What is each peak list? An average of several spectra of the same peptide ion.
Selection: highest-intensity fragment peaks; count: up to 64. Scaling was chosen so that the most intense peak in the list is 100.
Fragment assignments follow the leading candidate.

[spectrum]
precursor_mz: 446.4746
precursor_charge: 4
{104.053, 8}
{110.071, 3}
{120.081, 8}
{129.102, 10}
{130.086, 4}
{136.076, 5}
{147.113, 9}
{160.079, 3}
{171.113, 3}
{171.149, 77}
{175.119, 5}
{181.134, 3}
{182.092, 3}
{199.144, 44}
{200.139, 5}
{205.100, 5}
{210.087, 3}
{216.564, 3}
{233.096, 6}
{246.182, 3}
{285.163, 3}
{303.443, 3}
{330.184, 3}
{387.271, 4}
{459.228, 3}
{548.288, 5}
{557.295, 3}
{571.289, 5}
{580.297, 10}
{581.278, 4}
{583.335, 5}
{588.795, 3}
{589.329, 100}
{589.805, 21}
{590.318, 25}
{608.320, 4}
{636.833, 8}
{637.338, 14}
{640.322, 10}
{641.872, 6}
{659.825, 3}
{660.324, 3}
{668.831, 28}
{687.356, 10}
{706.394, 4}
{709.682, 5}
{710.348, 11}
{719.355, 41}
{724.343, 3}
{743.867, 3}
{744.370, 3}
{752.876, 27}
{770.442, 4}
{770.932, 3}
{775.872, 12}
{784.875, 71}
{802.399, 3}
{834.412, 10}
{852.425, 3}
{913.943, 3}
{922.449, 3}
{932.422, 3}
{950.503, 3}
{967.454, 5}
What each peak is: 147.11 -> y(1); 246.18 -> y(2); 637.34 -> y(5); 852.43 -> y(7); 967.45 -> y(8); 640.32 -> y(11)^2+; 668.83 -> y(12)^2+; 719.36 -> y(13)^2+; 199.14 -> b(2); 129.10 -> y(1)-H2O; 130.09 -> y(1)-NH3; 834.41 -> y(7)-H2O; 608.32 -> y(11)-CH4SO^2+; 636.83 -> y(12)-CH4SO^2+; 659.83 -> y(12)-H2O^2+; 660.32 -> y(12)-NH3^2+; 687.36 -> y(13)-CH4SO^2+; 710.35 -> y(13)-H2O^2+; 181.13 -> b(2)-H2O; 171.15 -> a(2); 104.05 -> M immonium; 120.08 -> F immonium
Sequence: VVM(+15.99)TGPSKDNTPM(+15.99)FVK (prob. 98%)
Formula: C77H127N19O25S2; Calculated mass: 1781.8692 Da; Share of listed intensity explained: 44%; Species: Escherichia coli; Residues whose order the peaks leave open: P6-K8, N10-T11, P12-F14

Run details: The sample derives from Escherichia coli. Frag. method: HCD.